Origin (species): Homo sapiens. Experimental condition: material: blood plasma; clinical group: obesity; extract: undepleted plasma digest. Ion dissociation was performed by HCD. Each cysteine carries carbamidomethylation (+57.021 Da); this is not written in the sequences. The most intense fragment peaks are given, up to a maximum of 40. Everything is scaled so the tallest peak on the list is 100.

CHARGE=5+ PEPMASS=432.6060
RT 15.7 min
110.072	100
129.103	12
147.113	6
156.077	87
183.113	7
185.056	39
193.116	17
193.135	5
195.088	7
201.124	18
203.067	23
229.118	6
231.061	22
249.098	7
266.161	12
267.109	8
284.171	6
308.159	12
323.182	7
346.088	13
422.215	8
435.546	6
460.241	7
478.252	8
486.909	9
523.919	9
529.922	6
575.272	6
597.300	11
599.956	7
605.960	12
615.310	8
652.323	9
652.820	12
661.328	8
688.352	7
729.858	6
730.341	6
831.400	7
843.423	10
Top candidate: LDDDLEHQGGHVLDHGHKH
Reliability: 99%
Close rivals: -
Formula: C91H135N31O31 | Theoretical neutral mass: 2157.9940 Da | Error: -0.2 ppm | Explained intensity: 78% | Backbone bonds with an ion: 12 of 18 | Species: Homo sapiens
Ions assigned:
- 110.072: immonium H
- 156.077: y1+
- 203.067: internal DD-CO
- 231.061: internal DD
- 201.124: a2+
- 346.088: internal DDD
- 605.960: y16+++
- 308.159: y5++
- 652.820: y12-NH3++
- 266.161: y2-H2O+
- 597.300: y11++
- 843.423: y7+
- 652.323: y12-H2O++
- 486.909: y13+++
- 615.310: y5+
- 267.109: internal EH
- 661.328: y12++
- 422.215: y7++
- 478.252: y4+
- 249.098: internal EH-H2O
- 460.241: y4-H2O+
- 195.088: internal GH
- 323.182: internal GHK
- 730.341: y6+
- 529.922: y14+++
- 729.858: y13++
- 229.118: b2+
- 284.171: y2+